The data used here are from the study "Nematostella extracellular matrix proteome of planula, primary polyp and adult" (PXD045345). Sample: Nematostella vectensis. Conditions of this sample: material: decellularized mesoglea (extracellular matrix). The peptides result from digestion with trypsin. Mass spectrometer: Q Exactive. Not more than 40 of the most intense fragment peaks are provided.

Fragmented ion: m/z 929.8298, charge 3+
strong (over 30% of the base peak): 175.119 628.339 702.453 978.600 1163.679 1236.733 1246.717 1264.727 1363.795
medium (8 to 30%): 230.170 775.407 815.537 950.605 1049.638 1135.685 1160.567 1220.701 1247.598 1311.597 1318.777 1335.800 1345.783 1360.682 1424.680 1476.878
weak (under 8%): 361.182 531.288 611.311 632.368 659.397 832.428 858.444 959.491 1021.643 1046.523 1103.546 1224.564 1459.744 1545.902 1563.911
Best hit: [TMT6plex]-K[TMT6plex]DLYANTVLSGGSTM[Oxidation]FPGIADR
Posterior probability: 85%
Other candidates: [TMT6plex]-K[TMT6plex]DLYANTVLSGGSTMYPGIADR (10%)
More than one peptide fits the precursor and some of the fragments.
Mods: a TMT 6/10/11-plex tag on the N-terminus, a TMT 6/10/11-plex tag on K1 and oxidation on M15
Mass error: -0.1 ppm
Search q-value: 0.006
Fragment matches (best match): 175.119 = y1+, 230.170 = tag ion, 361.182 = y3+, 531.288 = y5+, 611.311 = y6-NH3+, 628.339 = y6+, 702.453 = b2+, 775.407 = y7+, 815.537 = b3+, 858.444 = y8-CH4SO+, 950.605 = a4+, 959.491 = y9-CH4SO+, 978.600 = b4+, 1021.643 = a5+, 1046.523 = y10-CH4SO+, 1049.638 = b5+, 1103.546 = y11-CH4SO+, 1135.685 = a6+, 1160.567 = y12-CH4SO+, 1163.679 = b6+, 1224.564 = y12+, 1236.733 = a7+, 1246.717 = b7-H2O+, 1247.598 = y13-CH4SO+, 1264.727 = b7+, 1311.597 = y13+, 1335.800 = a8+, 1345.783 = b8-H2O+, 1360.682 = y14-CH4SO+, 1363.795 = b8+, 1424.680 = y14+, 1459.744 = y15-CH4SO+, 1476.878 = b9+, 1545.902 = b10-H2O+, 1563.911 = b10+